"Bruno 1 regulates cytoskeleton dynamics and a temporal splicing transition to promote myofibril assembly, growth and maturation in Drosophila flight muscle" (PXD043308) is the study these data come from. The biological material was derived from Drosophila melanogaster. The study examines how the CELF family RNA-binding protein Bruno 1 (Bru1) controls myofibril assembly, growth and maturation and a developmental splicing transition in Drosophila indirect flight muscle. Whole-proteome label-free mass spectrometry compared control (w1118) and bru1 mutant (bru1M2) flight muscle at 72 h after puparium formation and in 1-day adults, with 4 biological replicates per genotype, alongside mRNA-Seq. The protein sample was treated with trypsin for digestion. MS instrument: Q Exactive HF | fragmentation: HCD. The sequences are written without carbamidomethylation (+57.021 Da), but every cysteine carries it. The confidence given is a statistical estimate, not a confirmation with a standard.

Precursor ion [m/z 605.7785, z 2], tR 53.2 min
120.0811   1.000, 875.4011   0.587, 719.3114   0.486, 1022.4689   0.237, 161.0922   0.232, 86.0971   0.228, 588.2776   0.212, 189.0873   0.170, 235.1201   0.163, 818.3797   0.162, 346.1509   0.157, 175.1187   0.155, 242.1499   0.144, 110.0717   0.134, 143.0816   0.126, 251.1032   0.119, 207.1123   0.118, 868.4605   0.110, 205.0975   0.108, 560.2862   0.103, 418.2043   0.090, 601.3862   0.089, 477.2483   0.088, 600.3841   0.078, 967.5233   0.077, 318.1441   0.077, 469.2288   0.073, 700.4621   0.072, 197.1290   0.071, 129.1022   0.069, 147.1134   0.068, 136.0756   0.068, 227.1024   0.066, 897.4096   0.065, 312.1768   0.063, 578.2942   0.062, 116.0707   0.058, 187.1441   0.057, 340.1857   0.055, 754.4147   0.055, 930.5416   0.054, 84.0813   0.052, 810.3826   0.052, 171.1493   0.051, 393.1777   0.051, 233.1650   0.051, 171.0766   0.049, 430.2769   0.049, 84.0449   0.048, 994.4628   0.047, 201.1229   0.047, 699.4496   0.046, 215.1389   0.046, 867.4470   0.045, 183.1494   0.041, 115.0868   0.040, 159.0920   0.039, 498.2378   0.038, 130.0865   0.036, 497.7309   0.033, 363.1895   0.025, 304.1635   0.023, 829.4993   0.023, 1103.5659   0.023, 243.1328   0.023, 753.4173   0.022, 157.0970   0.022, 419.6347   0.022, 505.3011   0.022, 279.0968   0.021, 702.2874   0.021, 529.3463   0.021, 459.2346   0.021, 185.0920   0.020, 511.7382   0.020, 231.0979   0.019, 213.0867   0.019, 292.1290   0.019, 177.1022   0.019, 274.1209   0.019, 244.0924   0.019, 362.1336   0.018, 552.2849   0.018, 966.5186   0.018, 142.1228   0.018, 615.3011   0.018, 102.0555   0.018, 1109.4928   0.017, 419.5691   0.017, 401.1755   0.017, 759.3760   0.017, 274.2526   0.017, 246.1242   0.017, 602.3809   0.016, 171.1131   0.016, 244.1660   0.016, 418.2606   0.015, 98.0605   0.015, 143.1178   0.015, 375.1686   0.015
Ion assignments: 175.1187 y1 +R | 304.1635 y2 +E | 418.2043 y3 +N | 719.3114 y5 +DW | 818.3797 y6 +V | 875.4011 y7 +G | 1022.4689 y8 +F | 511.7382 y8²⁺ | 1109.4928 y9 +S | 189.0873 b2 +TS | 393.1777 b4 +FG | 401.1755 y3-NH3 | 702.2874 y5-NH3 | 171.0766 b2-H2O | 318.1441 b3-H2O | 375.1686 b4-H2O | 161.0922 a2 | 129.1022 internal GV-CO | 157.0970 internal GV | 177.1022 internal FG-CO | 205.0975 internal FG | 244.0924 internal NE | 274.1209 internal SFG-H2O | 292.1290 internal SFG | 84.0449 immonium E-H2O | 102.0555 immonium E | 120.0811 immonium F | 159.0920 immonium W
Putative peptide: TSFGVDWNER
Posterior probability: 0.99
Modifications: none
Chemical formula: C53H75N15O18
Calculated mass: 1209.5415 Da
Precursor error: +0.8 ppm
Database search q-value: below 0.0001
Protein: BcDNA.GH08860 (Tps1, Q9Y119)
Organism: Drosophila melanogaster
Precursor neutral mass: 1209.542 Da
Order taken from the database: D6-W7